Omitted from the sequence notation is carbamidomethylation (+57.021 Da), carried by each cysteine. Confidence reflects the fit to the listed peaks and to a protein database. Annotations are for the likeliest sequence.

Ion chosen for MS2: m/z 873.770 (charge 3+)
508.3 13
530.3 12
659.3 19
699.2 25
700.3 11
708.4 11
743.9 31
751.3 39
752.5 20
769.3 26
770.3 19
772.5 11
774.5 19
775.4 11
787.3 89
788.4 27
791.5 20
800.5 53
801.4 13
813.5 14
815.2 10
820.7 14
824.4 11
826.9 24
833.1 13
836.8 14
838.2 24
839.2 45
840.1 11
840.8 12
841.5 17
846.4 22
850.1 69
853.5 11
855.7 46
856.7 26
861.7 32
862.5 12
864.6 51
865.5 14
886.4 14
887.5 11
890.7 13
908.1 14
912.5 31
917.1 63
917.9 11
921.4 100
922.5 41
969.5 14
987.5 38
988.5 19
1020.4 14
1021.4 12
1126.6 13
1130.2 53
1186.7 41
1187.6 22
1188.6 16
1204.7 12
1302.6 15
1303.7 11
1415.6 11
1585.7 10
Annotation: y(8) = 921.4 | b(7) = 787.3 | b(16)++ = 850.1 | y(17)++ = 917.1 | b(21)++ = 1130.2 | b(15)++ = 800.5 | y(7) = 864.6 | y(8) isotope = 922.5 | b(22)++ = 1186.7 | y(6) = 751.3 | b(14)++ = 743.9 | b(7)-H2O = 769.3 | b(13)-H2O++ = 699.2 | y(7)-H2O = 846.4 | b(15)-H2O++ = 791.5 | y(6) isotope = 752.5 | y(7) isotope = 865.5 | y(9) = 1020.4 | y(4) = 508.3 | y(11) = 1204.7 | b(13)++ = 708.4 | b(13) = 1415.6
Shortlist:
1. QESVEDVPCGNTVALVGLDQFITK: highly likely, 90%
PTMs: only the fixed ones
Elemental formula: C113H183N29O40S
Backbone bonds with an ion: 10 of 23
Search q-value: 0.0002
Residues the ladder does not order: Q1-V7, P8-V13, D19-Q20, T23-K24

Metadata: The proteins had been digested by trypsin. Fragmentation = CID. Fragment m/z values are accurate only to about 0.5.